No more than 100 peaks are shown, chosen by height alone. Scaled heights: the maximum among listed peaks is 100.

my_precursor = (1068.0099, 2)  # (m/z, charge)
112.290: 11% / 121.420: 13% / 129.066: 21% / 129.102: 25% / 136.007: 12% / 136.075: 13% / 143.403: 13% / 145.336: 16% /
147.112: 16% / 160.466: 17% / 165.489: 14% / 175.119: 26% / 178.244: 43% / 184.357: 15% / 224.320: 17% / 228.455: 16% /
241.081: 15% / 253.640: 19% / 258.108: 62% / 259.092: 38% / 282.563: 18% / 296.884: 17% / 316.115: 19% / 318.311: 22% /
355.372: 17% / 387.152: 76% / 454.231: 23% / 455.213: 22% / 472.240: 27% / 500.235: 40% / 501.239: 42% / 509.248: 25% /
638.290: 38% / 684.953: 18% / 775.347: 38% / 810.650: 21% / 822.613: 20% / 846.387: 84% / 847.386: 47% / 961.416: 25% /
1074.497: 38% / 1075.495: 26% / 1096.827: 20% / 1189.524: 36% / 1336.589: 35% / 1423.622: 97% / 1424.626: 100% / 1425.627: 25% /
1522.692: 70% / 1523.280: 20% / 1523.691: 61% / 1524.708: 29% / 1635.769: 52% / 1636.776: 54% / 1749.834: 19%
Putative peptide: AGEEIIVSFDIDAHEYNGR
Confidence: confident
Other candidates: -
Mods: none
Calculated monoisotopic mass: 2133.9967 Da
Precursor mass error: +4.0 ppm
Intensity explained: 68%
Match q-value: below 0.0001
Precursor neutral mass: 2134.005 Da
Residues the ladder does not order: A1-G2, Y16-G18
Peak labels:
1424.63 y12 isotope
1423.62 y12
846.39 y7
387.15 b4
1522.69 y13
258.11 b3
1523.69 y13 isotope
1636.78 y14 isotope
1635.77 y14
847.39 y7 isotope
500.24 b5
259.09 int(EE)
1074.50 y9
775.35 y6
638.29 y5
1189.52 y10
1336.59 y11
472.24 a5
1075.50 y9 isotope
175.12 y1
509.25 y4
1425.63 y12 2nd isotope
961.42 y8
129.07 b2
316.12 int(GEE)
241.08 int(EE-H2O)
136.08 immonium Y

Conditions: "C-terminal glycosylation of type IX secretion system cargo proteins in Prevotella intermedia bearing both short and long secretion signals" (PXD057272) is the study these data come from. The biological material was derived from Prevotella intermedia ATCC 25611 = DSM 20706. The study characterises C-terminal glycosylation and signal cleavage of type IX secretion system cargo proteins in Prevotella intermedia, which carry short or long C-terminal signal domains. Membrane and outer membrane vesicle fractions were partially deglycosylated, separated by SDS-PAGE into gel segments and analysed by LC-MS/MS; culture fluid proteins below 10 kDa were analysed to locate cleavage sites. Sample conditions: strain: ATCC 25611; medium: brain-heart infusion and tryptic soy broth with hemin, vitamin K and cysteine; time: 24 h growth. The proteins were cleaved with trypsin. Note that the instrument was Orbitrap Fusion Lumos.